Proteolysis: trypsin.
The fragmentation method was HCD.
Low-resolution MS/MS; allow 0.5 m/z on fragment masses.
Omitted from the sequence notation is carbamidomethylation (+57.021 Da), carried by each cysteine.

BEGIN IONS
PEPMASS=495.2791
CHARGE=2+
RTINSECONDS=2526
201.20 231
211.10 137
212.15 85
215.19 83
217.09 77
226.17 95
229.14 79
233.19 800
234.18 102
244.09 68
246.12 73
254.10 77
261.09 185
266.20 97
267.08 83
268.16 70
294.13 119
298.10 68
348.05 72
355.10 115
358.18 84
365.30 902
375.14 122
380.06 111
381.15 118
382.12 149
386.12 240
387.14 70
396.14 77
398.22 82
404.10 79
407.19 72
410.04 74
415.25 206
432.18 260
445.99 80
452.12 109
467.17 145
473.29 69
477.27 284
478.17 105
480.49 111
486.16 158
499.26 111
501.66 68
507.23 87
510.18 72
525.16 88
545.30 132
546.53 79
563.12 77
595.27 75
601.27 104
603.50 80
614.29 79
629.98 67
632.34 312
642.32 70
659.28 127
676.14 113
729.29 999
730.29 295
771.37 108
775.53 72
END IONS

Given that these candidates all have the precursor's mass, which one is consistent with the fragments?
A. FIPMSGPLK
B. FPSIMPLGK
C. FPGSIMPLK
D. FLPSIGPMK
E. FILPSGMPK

FLPSIGPMK, candidate D. The matched b and y ions number 7 for A, 1 for B, 2 for C, 9 for D and 7 for E.

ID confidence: very high, 98%
Fragment annotation: [(375.14, "y3"), (432.18, "y4"), (545.30, "y5"), (632.34, "y6"), (729.29, "y7"), (365.30, "y7^2+"), (261.09, "b2"), (358.18, "b3"), (614.29, "y6-18"), (244.09, "b2-17"), (233.19, "a2"), (486.16, "p-18^2+"), (730.29, "y7 iso1")]